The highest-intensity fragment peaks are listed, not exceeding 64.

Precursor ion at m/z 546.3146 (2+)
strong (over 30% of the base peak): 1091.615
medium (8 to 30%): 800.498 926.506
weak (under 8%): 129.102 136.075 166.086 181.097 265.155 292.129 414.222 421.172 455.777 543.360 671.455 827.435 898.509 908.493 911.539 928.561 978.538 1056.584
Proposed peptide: YQEKGVRVL
Confidence in the match: confident, 99%
Alternative assignments: none
Formula: C49H82N14O14; Calculated mass: 1090.6135 Da; Share of listed intensity explained: 78%; Cleavages seen: 4 of 8; Protein: Actin-related protein 2 (ACTR2, P61160); Residues: 378-386; Organism: Homo sapiens; Neutral mass: 1090.615 Da; Order not fixed by the main ion series: G5-L9
Peak labels: y5 at 543.36; y6 +K at 671.46; y7 +E at 800.50; y8 +Q at 928.56; b2 +YQ at 292.13; b3 +E at 421.17; y8-H2O 2+ at 455.78; precursor at 1091.62; imm Y at 136.08

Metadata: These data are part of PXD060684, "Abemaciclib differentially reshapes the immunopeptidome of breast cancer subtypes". The sample under study is from Homo sapiens. The sample: strain: CAMA-1; material: cell line; health: breast adenocarcinoma (HR+); treatment: abemaciclib. The peptides went into the measurement without being digested by a protease. Data acquired on LTQ FT.